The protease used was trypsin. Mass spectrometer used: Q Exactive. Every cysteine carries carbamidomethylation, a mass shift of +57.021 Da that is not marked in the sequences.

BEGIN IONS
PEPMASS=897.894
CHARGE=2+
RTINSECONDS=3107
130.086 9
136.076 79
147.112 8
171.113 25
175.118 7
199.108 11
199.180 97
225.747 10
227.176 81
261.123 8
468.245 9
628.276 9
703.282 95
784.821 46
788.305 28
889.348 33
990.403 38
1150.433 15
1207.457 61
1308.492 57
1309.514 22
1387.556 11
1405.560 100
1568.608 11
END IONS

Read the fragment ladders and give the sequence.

The neutral mass calculated from the precursor m/z 897.894 and charge 2+ is 1793.773 Da.

Take water plus a proton (19.018) as the start and read the y series from the C-terminus:
y1 147.112: +128.094 = K
y ion 468.245: +321.133 = an open gap
y ion 628.276: +160.031 = C(+57.02)
y ion 788.305: +160.029 = C(+57.02)
y ion 889.348: +101.043 = T
y ion 990.403: +101.055 = T
y ion 1150.433: +160.030 = C(+57.02)
y ion 1207.457: +57.024 = G
y ion 1308.492: +101.035 = T
y ion 1405.560: +97.068 = P
y ion 1568.608: +163.048 = Y
From the final y ion to the whole peptide (MH+): 226.17 = tentatively L/I + L/I

Combined: {226.17}YPTGCTTCC{321.133}K. These steps give only the mass of each gap.

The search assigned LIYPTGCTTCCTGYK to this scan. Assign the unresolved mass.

Gap 226.17 -> LI (226.168)
Gap 321.133 -> TGY (321.132)
Whole peptide: calculated 1793.779 Da, measured 1793.773.

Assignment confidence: 95%
Other contenders: IIYPTGCTTCCTGYK, 5%
Fragment matches (top candidate): 130.086: y1-NH3+; 136.076: immonium Y; 147.112: y1+; 171.113: PT-CO internal; 199.108: PT internal; 199.180: a2+; 227.176: b2+; 261.123: YP internal; 468.245: y4+; 628.276: y5+; 703.282: y12++; 784.821: y13++; 788.305: y6+; 889.348: y7+; 990.403: y8+; 1150.433: y9+; 1207.457: y10+; 1308.492: y11+; 1387.556: y12-H2O+; 1405.560: y12+; 1568.608: y13+